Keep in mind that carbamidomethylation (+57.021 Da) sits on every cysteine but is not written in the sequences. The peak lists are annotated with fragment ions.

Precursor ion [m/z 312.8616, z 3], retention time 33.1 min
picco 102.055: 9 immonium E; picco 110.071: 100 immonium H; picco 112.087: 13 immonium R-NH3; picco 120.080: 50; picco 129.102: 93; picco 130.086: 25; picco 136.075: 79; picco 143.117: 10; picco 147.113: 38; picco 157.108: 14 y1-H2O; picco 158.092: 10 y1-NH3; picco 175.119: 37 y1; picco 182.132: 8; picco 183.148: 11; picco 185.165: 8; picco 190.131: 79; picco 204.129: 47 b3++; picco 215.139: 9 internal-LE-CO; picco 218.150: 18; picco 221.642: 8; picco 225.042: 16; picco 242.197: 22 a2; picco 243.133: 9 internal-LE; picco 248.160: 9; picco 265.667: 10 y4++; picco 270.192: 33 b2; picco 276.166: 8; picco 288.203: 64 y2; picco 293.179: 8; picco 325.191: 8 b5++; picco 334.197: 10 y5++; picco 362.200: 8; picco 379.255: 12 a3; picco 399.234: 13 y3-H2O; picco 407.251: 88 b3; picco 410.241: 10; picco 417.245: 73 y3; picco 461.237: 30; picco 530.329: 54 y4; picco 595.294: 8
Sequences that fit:
1) RIHLELR	very high, 99%
Molecular formula: C41H73N15O10
Precursor error: -3.7 ppm
Bond coverage: 5 of 6
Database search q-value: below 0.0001
Measured neutral mass: 935.563 Da
Order taken from the database: R1-I2

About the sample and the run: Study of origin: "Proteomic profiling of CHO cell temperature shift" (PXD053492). This one is from Cricetulus griseus. Sample conditions: strain: CHO-K1 (monoclonal antibody producing); material: cells; medium: SFM-II; treatment: 37 °C (no shift). Proteins were subjected to digestion with trypsin. MS/MS on Orbitrap Eclipse, fragmentation by HCD.